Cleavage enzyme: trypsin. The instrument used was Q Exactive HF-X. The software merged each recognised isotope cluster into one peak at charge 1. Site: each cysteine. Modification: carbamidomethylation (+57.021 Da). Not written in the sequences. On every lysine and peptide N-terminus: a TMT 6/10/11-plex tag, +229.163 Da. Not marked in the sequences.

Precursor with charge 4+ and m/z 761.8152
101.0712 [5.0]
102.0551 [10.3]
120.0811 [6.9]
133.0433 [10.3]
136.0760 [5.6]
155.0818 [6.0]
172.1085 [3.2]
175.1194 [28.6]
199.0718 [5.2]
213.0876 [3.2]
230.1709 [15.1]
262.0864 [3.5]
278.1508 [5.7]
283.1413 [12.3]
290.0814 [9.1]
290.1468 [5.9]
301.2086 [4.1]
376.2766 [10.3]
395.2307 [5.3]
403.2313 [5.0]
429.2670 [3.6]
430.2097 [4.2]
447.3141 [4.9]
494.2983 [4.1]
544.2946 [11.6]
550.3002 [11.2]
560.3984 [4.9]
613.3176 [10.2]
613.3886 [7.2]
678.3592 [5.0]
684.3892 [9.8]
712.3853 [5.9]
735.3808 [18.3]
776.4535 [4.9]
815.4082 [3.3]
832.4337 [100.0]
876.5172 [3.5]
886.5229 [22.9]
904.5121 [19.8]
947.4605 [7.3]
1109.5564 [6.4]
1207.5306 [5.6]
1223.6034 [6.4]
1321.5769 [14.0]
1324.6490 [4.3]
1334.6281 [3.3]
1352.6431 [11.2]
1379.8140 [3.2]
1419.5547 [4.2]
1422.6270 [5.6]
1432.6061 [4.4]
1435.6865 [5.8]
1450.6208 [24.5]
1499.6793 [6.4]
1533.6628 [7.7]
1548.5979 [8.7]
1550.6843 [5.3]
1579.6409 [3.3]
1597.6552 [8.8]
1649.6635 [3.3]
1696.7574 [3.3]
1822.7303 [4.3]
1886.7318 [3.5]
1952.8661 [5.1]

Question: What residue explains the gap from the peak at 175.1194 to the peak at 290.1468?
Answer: Gap 115.0274: aspartate (D), residue mass 115.0269.

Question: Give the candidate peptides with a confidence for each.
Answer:
* AQDS(ph)VGRS(ph)DNEM(ox)CELDPGQFIDR, 0.99

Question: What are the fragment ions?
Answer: imm Q (101.0712) | imm E (102.0551) | imm F (120.0811) | imm C(cam) (133.0433) | int(PG) (155.0818) | y1 (175.1194) | int(DP) (213.0876) | tag ion (230.1709) | int(CE-CO) (262.0864) | int(PGQ) (283.1413) | int(CE) (290.0814) | y2 (290.1468) | b1 (301.2086) | y3 (403.2313) | b2 (429.2670) | int(PGQF) (430.2097) | b3 (544.2946) | y4 (550.3002) | b4-H3PO4 (613.3176) | y5 (678.3592) | b5-H3PO4 (712.3853) | y6 (735.3808) | y7-NH3 (815.4082) | y7 (832.4337) | y8 (947.4605) | b9-H3PO4 (1207.5306) | b10-H3PO4 (1321.5769) | b10 (1419.5547) | b11-H3PO4 (1450.6208) | b11 (1548.5979) | b12-H3PO4 (1597.6552) | b14-H3PO4 (1886.7318)

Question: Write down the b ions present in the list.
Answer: b1, b2, b3, b10 and b11.

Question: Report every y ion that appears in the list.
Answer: y1, y2, y3, y4, y5, y6, y7 and y8.

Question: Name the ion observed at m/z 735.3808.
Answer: The peak at m/z 735.3808 comes from y6, that is, the last 6 residues (GQFIDR), charge 1+.